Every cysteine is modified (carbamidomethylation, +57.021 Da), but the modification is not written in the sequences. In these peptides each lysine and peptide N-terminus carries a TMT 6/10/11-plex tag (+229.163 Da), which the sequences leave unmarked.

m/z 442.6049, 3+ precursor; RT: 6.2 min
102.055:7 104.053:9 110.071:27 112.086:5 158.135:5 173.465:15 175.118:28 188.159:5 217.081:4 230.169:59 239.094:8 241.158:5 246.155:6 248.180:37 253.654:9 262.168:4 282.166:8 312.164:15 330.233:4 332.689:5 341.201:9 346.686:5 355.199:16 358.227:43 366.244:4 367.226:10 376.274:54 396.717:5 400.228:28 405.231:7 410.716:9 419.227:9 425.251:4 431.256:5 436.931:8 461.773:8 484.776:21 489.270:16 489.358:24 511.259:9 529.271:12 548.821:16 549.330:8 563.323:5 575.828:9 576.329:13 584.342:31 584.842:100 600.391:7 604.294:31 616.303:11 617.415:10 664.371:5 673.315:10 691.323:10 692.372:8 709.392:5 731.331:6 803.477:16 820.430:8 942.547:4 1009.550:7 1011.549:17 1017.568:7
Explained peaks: [(376.274, "y1"), (489.358, "y2"), (617.415, "y3"), (803.477, "y5"), (367.226, "b1"), (262.168, "b2^2+"), (709.392, "b4"), (355.199, "b4^2+"), (419.227, "b5^2+"), (600.391, "y3-17"), (942.547, "y6-17"), (253.654, "b2-17^2+"), (563.323, "b3-17"), (282.166, "b3-17^2+"), (346.686, "b4-17^2+"), (820.430, "b5-17"), (410.716, "b5-17^2+"), (436.931, "prec-17^3+"), (102.055, "imm(E)"), (110.071, "imm(H)"), (112.086, "imm(R-17)"), (230.169, "intact tag")]
Assignment: HRGEQIK
Assignment confidence: 99%
Theoretical neutral mass: 1324.7981 Da; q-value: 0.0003; Source protein: Pyridoxal phosphate homeostasis protein (CTHT_0007390, G0RYP2); Protein positions: 124-130; Observed mass: 1324.793 Da; Residues whose order the peaks leave open: G3-E4

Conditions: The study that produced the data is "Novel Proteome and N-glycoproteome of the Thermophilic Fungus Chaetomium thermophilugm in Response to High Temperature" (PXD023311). The sample was taken from Thermochaetoides thermophila. The sample: strain: CGMCC 3.17990; material: mycelium; medium: CCM medium; time: 3 days growth; temperature: 30, 50 and 55 °C mixed in one TMT set; fraction: 7. Digest: trypsin. Mass spectrometer: Q Exactive Plus. Fragmentation method: HCD.